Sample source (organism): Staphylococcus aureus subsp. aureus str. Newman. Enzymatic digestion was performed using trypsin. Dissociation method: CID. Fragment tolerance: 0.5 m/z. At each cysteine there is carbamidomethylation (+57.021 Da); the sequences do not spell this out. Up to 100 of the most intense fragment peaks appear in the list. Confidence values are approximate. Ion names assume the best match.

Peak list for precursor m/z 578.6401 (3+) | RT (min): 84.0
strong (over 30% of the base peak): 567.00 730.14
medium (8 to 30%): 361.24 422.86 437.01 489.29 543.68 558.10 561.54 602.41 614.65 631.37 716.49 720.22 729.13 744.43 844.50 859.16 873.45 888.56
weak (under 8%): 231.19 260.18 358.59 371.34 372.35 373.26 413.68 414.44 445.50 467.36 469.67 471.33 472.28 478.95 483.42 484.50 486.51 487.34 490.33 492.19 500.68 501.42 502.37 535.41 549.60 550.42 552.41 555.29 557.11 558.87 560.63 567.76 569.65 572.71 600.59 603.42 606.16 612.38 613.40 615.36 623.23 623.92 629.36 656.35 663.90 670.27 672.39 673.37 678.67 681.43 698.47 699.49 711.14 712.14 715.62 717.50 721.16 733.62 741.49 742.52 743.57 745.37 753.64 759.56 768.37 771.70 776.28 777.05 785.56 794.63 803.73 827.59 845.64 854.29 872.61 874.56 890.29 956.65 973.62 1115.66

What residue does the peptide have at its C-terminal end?
Lysine [K].

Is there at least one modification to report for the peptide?
Negative.

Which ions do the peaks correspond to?
361.24 = y3 +TLK, 489.29 = y4 +Q, 602.41 = y5 +I, 716.49 = y6 +N, 844.50 = y7 +Q, 422.86 = y7++, 973.62 = y8 +E, 543.68 = y9++ +I, 672.39 = y11++ +KE, 730.14 = y12++ +D, 567.00 = b9++, 471.33 = y4-H2O, 698.47 = y6-H2O, 631.37 = b5-NH3, 744.43 = b6-NH3, 873.45 = b7-NH3, 437.01 = b7-H2O++, 558.10 = b9-H2O++ or b9-NH3++, 614.65 = b10-H2O++ or b10-NH3++, 490.33 = y4 13C, 603.42 = y5 13C, 717.50 = y6 13C, 745.37 = b6-NH3 13C, 845.64 = y7 13C, 874.56 = b7-NH3 13C

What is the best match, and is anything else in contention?
QFDKEIEQNIQTLK (confidence 99%)

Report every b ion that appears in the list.
b9.